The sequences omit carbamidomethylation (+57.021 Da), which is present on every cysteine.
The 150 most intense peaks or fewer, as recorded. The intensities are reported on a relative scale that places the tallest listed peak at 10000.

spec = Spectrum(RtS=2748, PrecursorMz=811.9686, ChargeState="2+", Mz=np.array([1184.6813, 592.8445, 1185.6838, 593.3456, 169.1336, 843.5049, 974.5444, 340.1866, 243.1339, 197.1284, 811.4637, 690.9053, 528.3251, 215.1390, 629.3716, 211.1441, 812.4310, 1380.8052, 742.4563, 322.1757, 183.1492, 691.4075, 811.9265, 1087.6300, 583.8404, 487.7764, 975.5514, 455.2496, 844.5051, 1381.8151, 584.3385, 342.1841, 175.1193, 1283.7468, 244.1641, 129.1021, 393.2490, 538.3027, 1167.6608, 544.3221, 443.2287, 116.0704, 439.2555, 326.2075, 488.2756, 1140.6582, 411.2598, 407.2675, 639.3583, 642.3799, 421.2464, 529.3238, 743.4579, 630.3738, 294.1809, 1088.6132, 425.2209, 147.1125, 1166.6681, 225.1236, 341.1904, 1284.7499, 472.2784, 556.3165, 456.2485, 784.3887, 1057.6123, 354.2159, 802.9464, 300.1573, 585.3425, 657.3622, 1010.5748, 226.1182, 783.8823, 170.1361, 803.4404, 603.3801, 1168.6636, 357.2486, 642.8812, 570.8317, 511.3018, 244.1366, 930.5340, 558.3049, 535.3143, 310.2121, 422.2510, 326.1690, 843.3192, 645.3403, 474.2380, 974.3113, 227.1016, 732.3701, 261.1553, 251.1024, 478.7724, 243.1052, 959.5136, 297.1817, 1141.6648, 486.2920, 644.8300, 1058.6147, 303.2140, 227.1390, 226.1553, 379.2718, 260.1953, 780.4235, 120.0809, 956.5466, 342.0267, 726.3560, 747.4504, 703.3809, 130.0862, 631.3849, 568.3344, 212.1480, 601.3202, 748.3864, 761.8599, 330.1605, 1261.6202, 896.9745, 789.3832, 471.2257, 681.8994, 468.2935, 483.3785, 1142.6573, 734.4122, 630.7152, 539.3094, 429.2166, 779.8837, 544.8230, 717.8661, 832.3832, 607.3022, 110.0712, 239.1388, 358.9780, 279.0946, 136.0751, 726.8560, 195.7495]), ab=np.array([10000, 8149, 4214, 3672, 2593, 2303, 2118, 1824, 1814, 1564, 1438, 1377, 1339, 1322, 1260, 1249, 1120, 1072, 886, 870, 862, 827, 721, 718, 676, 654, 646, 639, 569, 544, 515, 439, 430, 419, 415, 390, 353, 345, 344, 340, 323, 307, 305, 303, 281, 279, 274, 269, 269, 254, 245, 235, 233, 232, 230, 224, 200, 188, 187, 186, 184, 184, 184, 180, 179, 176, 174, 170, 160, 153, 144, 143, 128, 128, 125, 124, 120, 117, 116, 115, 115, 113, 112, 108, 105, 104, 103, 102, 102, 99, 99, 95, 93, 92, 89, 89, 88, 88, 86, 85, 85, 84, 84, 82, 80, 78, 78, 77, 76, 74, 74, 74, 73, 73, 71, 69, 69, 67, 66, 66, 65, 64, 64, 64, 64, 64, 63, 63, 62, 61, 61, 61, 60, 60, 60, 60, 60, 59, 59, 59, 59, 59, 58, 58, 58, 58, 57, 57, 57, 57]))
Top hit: ELPVPLMTLTPQKR
Conf.: confident, 99%
Other candidates: -
Modified residues: none | Mass error: +0.1 ppm | Intensity explained: 83% | Observed mass: 1621.923 Da | Order taken from the database: P11-Q12
Ions assigned:
169.1336 internal PV-CO
170.1361 internal PV-CO isotope
175.1193 y1
183.1492 internal LP-CO
197.1284 internal PV
211.1441 internal LP
212.1480 internal LP isotope
215.1390 a2
225.1236 b2-H2O
226.1182 internal PQ
243.1339 b2
244.1366 b2 isotope
294.1809 internal PVP
303.2140 y2
310.2121 internal LPV
322.1757 b3-H2O
340.1866 b3
341.1904 b3 isotope
342.1841 internal PLM
354.2159 internal PQK
407.2675 internal LPVP
411.2598 a4
421.2464 b4-H2O
422.2510 b4-H2O isotope
439.2555 b4
443.2287 internal PLMT
478.7724 y8-H2O^2
487.7764 y8^2
488.2756 y8^2 isotope
511.3018 y4-NH3
528.3251 y4
529.3238 y4 isotope
535.3143 y9-H2O^2
538.3027 internal PVPLM
539.3094 internal PVPLM isotope
544.3221 y9^2
544.8230 y9^2 isotope
556.3165 internal PLMTL
583.8404 y10-H2O^2
584.3385 y10-H2O^2 isotope
592.8445 y10^2
593.3456 y10^2 isotope
629.3716 y5
630.3738 y5 isotope
631.3849 b6-H2O
642.3799 y11^2
642.8812 y11^2 isotope
657.3622 internal PLMTLT
681.8994 y12-H2O^2
690.9053 y12^2
691.4075 y12^2 isotope
742.4563 y6
743.4579 y6 isotope
747.4504 y13^2
843.5049 y7
844.5051 y7 isotope
974.5444 y8
975.5514 y8 isotope
1087.6300 y9
1166.6681 y10-H2O
1167.6608 y10-NH3
1168.6636 y10-NH3 isotope
1184.6813 y10
1185.6838 y10 isotope
1283.7468 y11
1284.7499 y11 isotope
1380.8052 y12
1381.8151 y12 isotope

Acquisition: The sample: run type: standard. For these spectra the fragmentation method was HCD. The peptides are synthetic standards.